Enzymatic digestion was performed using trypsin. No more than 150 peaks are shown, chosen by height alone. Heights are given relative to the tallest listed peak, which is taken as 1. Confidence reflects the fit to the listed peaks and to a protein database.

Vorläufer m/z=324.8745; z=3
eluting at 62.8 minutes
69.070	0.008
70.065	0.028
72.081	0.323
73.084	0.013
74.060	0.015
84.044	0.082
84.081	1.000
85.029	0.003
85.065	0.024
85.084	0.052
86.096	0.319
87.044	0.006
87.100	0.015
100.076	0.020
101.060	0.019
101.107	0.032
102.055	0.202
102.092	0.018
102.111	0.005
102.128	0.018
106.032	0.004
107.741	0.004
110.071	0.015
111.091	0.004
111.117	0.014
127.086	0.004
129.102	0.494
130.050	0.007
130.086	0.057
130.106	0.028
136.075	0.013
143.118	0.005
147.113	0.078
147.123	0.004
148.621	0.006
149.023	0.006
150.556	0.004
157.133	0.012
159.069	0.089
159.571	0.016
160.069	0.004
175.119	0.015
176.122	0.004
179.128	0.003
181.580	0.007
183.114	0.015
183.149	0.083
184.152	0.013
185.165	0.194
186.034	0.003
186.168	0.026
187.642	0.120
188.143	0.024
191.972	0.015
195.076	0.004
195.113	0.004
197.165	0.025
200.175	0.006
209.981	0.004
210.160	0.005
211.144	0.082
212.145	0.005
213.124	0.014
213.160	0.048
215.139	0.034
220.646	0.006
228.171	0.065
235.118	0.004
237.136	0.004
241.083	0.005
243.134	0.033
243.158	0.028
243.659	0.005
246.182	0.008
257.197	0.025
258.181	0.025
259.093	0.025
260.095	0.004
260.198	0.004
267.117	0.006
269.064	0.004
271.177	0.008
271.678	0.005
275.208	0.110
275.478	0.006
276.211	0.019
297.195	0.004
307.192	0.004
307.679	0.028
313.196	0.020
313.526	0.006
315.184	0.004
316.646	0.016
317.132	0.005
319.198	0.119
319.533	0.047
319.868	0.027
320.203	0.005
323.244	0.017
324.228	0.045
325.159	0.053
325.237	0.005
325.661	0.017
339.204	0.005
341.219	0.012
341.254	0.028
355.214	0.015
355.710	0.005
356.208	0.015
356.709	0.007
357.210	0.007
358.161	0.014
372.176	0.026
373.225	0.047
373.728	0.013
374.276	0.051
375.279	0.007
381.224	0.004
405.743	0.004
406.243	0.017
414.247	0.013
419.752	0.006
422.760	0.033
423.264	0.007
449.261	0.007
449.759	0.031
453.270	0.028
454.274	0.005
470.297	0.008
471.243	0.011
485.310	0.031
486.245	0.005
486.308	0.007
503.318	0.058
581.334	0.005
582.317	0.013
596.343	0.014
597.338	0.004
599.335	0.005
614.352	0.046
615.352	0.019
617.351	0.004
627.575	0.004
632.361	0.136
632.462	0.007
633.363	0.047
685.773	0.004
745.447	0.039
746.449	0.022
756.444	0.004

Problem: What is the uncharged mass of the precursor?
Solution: 971.602 Da, obtained as 3 × (m/z − 1.00728).

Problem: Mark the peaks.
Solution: y_1 +K (147.113) | y_1++ (74.060) | y_2 +K (275.208) | y_3 +V (374.276) | y_3++ (187.642) | y_4 +E (503.318) | y_5 +E (632.361) | y_6 +I (745.447) | y_6++ (373.225) | y_7++ +V (422.760) | b_2 +KV (228.171) | b_3 +I (341.254) | b_4 +E (470.297) | b_5 +E (599.335) | y_1-H2O (129.102) | y_1-NH3 (130.086) | y_2-H2O (257.197) | y_2-NH3 (258.181) | y_3-NH3++ (179.128) | y_4-H2O (485.310) | y_4-H2O++ (243.158) | y_5-H2O (614.352) | y_5-H2O++ (307.679) | y_7-NH3++ (414.247) | b_2-H2O (210.160) | b_2-NH3 (211.144) | b_3-H2O (323.244) | b_4-NH3 (453.270) | b_5-H2O (581.334) | b_5-NH3 (582.317) | a_1 (101.107) | a_2 (200.175) | precursor-NH3+++ (319.198) | int. VI-CO (185.165) | int. VI (213.160) | int. IE-CO (215.139) | int. EE-H2O (241.083) | int. IE (243.134) | int. EE (259.093) | int. EVK-H2O (339.204) | int. EVK (357.210) | int. EEV (358.161) | int. IEE (372.176) | int. VIEE (471.243) | V immonium (72.081) | E-H2O immonium (84.044) | K-NH3 immonium (84.081) | L/I immonium (86.096) | E immonium (102.055) | V immonium M+1 (73.084) | K-NH3 immonium M+1 (85.084) | L/I immonium M+1 (87.100) | a_1 M+1 (102.111) | y_1-H2O M+1 (130.106) | int. VI-CO M+1 (186.168) | y_3++ M+1 (188.143) | b_2-NH3 M+1 (212.145) | y_4-H2O++ M+1 (243.659) | int. EE M+1 (260.095) | y_2 M+1 (276.211) | precursor-NH3+++ M+1 (319.533) | precursor-NH3+++ M+2 (319.868) | precursor-NH3+++ M+3 (320.203) | y_6++ M+1 (373.728) | y_3 M+1 (375.279) | y_7++ M+1 (423.264) | b_4-NH3 M+1 (454.274) | y_5-H2O M+1 (615.352) | y_5 M+1 (633.363) | y_6 M+1 (746.449)

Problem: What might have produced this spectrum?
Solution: KVIEEVKK
ID confidence: high

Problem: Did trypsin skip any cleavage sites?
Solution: No cut occurred after K1 and K7, so the count is 2.

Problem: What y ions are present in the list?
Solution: y1, y2, y3, y4, y5, y6 and y7.

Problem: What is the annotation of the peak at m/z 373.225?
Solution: The ion observed at m/z 373.225 is y_6++. It represents the last 6 residues (IEEVKK), charge 2+.